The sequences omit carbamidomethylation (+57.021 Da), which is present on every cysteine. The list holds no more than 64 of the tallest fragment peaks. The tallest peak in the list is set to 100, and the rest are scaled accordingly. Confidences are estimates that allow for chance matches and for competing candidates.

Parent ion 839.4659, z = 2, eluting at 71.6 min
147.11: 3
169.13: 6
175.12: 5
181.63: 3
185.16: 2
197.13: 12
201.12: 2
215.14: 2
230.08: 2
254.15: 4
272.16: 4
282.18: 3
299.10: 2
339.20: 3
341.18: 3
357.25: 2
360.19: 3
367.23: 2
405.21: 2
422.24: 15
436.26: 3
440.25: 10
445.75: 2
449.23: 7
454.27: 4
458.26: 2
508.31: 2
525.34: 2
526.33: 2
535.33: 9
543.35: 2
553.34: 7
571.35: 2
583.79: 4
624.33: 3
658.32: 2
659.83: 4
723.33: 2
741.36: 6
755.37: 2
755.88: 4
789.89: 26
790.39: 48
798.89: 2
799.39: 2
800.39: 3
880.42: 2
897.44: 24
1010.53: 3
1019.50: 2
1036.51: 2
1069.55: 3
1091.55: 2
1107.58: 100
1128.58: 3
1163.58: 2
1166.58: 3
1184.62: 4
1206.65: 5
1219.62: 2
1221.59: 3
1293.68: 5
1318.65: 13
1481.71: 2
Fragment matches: 175.12 (y1); 800.39 (y7); 897.44 (y8); 449.23 (y8++); 1010.53 (y9); 1107.58 (y10); 1206.65 (y11); 1293.68 (y12); 272.16 (b3); 571.35 (b6); 880.42 (y8-NH3); 254.15 (b3-H2O); 367.23 (b4-H2O); 454.27 (b5-H2O); 553.34 (b6-H2O); 543.35 (a6); 169.13 (int. VP-CO); 197.13 (int. VP); 201.12 (int. LS); 215.14 (int. TL)
Top candidate: LGTLSVPLPPPQTSDR
Probability: 98%
Chemical formula: C74H124N20O24
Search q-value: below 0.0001
Order not shown by the fragments: L1-T3, P10-D15

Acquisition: In terms of species, the sample is from Cricetulus griseus. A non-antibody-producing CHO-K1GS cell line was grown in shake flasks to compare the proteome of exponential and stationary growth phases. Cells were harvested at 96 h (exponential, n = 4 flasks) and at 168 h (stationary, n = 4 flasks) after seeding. Recorded for this sample: strain: CHO-K1GS (non-antibody producing); material: cell pellet; medium: CD FortiCHO with 4 mM L-glutamine; treatment: cycloheximide before harvest; dose: 100 µg/ml for 5 min; time: 96 h (exponential phase). Proteins were cut into peptides with trypsin. Measured on Orbitrap Eclipse (HCD).